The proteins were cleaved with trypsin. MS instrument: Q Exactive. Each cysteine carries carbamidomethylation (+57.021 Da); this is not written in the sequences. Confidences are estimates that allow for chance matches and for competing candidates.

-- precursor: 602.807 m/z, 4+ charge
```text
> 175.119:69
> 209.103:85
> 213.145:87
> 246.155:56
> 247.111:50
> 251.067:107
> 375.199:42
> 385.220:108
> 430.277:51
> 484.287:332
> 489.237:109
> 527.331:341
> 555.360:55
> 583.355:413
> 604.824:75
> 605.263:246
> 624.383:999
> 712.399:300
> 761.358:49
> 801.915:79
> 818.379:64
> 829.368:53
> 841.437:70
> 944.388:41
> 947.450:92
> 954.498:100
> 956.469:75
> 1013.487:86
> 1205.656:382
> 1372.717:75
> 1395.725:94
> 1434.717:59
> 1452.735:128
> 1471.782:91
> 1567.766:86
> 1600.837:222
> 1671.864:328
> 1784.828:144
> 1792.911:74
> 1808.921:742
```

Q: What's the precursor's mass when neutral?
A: The expression (m/z − 1.00728) × 4 evaluates to 2407.199 Da.

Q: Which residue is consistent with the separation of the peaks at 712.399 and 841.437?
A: The gap is 129.038, which matches glutamate (E), residue mass 129.043.

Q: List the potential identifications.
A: {"RVEVVEEDGPSEKSQDPPALAR": 0.99}

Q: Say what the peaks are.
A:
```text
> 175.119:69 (y1)
> 209.103:85 (?)
> 213.145:87 (?)
> 246.155:56 (y2)
> 247.111:50 (?)
> 251.067:107 (?)
> 375.199:42 (?)
> 385.220:108 (b3)
> 430.277:51 (y4)
> 484.287:332 (b4)
> 489.237:109 (?)
> 527.331:341 (y5)
> 555.360:55 (a5)
> 583.355:413 (b5)
> 604.824:75 (?)
> 605.263:246 (?)
> 624.383:999 (y6)
> 712.399:300 (b6)
> 761.358:49 (?)
> 801.915:79 (?)
> 818.379:64 (?)
> 829.368:53 (?)
> 841.437:70 (b7)
> 944.388:41 (?)
> 947.450:92 (?)
> 954.498:100 (y9)
> 956.469:75 (b8)
> 1013.487:86 (b9)
> 1205.656:382 (?)
> 1372.717:75 (?)
> 1395.725:94 (y13)
> 1434.717:59 (y14-H2O)
> 1452.735:128 (y14)
> 1471.782:91 (?)
> 1567.766:86 (y15)
> 1600.837:222 (?)
> 1671.864:328 (?)
> 1784.828:144 (b16)
> 1792.911:74 (?)
> 1808.921:742 (?)
```

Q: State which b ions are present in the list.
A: b3, b4, b5, b6, b7, b8, b9 and b16.

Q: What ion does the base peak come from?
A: You are looking at y6 at m/z 624.383, which corresponds to the last 6 residues (PPALAR), charge 1+.